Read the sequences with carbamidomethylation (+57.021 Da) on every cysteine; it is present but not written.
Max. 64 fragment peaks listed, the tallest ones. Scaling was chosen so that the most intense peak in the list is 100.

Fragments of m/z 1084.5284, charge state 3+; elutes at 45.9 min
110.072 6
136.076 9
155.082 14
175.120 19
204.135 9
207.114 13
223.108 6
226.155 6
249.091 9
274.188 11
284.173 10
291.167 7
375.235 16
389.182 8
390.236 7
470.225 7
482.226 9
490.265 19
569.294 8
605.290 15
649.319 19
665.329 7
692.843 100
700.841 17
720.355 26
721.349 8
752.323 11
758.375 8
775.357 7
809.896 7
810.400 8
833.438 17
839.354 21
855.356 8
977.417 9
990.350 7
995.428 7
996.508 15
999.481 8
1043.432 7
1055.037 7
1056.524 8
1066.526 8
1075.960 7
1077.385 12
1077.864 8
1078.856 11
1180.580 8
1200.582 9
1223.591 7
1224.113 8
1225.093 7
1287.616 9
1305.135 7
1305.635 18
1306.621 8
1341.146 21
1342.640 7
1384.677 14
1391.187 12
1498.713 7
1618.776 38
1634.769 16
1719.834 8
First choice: (+42.01)-DIYTEHAHQVVVAKYAPSGFYIASGDVSGK (90%)
Modified residues: acetylation on the N-terminus; Molecular formula: C148H219N37O46; Species: Homo sapiens; Measured neutral mass: 3250.563 Da; Order taken from the database: D1-K14, Y15-A16, S24-D26, G29-K30
Peak labels:
ion	m/z
y2	204.135
y3	291.167
y4	390.236
y7	649.319
y8	720.355
y9	833.438
y10	996.508
y12	1200.582
y13	1287.616
y14	1384.677
y14++	692.843
y16	1618.776
y16++	809.896
b19++	1055.037
precursor-NH3+++	1078.856
internal PSGF	389.182
internal PSGFYI	665.329
immonium H	110.072
immonium Y	136.076
y16++ M+1	810.400

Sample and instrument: Sample: Homo sapiens. MS/MS fragmentation: HCD.